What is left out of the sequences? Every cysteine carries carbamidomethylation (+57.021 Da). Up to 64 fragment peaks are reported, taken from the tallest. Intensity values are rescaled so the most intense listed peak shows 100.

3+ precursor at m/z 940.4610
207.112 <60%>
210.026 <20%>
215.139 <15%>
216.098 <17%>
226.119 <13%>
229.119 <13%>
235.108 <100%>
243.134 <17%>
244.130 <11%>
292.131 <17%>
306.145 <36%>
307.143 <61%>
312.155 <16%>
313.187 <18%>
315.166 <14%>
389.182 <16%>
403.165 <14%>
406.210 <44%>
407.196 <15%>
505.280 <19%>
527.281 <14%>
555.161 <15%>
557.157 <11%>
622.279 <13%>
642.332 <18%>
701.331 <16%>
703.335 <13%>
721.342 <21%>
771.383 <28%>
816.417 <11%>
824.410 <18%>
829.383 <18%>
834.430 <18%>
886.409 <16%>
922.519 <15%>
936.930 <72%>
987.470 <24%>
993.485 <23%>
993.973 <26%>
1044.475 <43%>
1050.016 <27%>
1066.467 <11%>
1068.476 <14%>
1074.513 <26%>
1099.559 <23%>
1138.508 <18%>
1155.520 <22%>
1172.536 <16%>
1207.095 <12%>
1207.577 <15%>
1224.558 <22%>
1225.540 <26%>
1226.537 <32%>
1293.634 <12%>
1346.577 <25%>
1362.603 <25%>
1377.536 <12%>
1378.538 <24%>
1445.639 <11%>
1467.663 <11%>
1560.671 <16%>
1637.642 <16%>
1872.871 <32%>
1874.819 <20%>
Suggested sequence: no reliable match
Neutral mass: 2818.361 Da

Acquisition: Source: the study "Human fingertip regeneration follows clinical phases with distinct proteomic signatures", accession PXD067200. The biological source of the sample is Homo sapiens. Experimental condition: material: wound fluid; clinical group: fingertip amputation wound; treatment: silicone finger cap. Enzyme: trypsin. Which instrument? Q Exactive HF.